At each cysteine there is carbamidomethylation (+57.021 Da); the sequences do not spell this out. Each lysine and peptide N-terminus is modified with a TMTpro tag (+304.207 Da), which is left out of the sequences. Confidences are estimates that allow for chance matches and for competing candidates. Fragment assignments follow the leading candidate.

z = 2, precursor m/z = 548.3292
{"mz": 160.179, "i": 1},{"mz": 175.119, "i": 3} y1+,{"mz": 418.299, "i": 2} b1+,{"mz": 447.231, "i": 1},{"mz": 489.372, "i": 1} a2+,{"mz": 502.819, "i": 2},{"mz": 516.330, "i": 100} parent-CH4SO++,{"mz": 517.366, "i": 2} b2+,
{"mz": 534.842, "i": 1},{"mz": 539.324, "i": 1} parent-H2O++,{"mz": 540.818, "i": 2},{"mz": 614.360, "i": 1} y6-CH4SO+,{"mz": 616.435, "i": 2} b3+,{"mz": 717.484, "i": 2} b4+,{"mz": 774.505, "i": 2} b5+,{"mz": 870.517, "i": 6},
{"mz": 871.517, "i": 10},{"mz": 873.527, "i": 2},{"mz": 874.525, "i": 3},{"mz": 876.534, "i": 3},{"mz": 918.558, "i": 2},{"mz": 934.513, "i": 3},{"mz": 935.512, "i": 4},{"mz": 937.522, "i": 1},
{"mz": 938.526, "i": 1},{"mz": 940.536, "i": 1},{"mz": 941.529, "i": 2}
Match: LVVTGM(+15.99)R
P(correct): 90%
Modifications: oxidation on M6
Formula: C41[13C]7H87N11[15N]2O13S
Bonds covered: 6 of 6
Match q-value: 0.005
Organism: Mus musculus
Measured neutral mass: 1094.644 Da
Stretches of unproven order: none

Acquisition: Taxonomy: Mus musculus. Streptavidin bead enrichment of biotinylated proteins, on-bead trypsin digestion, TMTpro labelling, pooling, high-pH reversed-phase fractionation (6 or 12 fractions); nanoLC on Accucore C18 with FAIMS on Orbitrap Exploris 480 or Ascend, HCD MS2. The sample: extract: streptavidin-enriched biotinylated proteins; fraction: fraction 10. The peptides come from proteins digested with trypsin. Fragment ions were generated by HCD.